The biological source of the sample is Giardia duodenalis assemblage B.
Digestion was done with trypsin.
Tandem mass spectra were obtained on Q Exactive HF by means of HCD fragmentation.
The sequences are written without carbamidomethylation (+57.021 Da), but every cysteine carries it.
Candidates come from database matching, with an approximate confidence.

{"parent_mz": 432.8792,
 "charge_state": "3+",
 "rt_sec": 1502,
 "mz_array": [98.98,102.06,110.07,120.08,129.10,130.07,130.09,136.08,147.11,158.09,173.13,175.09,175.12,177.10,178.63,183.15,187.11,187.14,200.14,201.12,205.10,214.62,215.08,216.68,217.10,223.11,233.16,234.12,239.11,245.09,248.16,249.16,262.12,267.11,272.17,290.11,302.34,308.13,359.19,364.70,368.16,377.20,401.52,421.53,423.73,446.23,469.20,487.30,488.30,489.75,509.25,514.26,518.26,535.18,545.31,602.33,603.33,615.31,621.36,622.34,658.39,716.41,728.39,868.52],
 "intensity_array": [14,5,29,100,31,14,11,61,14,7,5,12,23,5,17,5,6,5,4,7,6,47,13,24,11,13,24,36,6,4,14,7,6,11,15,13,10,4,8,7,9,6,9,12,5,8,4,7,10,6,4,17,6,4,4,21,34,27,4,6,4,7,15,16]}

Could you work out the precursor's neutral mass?
A neutral mass of 1295.616 Da follows from (m/z − 1.00728) × 3.

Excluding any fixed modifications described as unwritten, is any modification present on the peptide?
No, none to report.

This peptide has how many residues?
11 amino acid residues.

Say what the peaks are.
{"102.06": "E immonium", "110.07": "H immonium", "120.08": "F immonium", "129.10": "y(1)-H2O", "130.09": "y(1)-NH3", "136.08": "Y immonium", "147.11": "y(1)", "177.10": "internal FG-CO", "205.10": "internal FG", "234.12": "a(2)", "239.11": "internal TH", "245.09": "b(2)-NH3", "248.16": "y(2)", "262.12": "b(2)", "267.11": "internal HE", "290.11": "internal GSY-H2O", "308.13": "internal GSY", "359.19": "y(3)-H2O", "364.70": "y(6)^2", "368.16": "internal THE", "377.20": "y(3)", "446.23": "y(7)^2", "469.20": "internal THET", "489.75": "y(8)^2", "509.25": "y(9)-H2O^2", "514.26": "y(4)", "518.26": "y(9)^2", "615.31": "y(5)", "728.39": "y(6)"}

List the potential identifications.
NFGSYITHETK (prob. 0.99)

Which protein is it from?
Dynein light chain (QR46_1238, A0A132NXD3), residues 61 to 71.

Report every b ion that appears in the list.
b2.

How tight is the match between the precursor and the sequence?
theoretical_mz=432.8788; error=+0.9 ppm.

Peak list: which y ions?
y1, y2, y3, y4, y5, y6, y7, y8 and y9.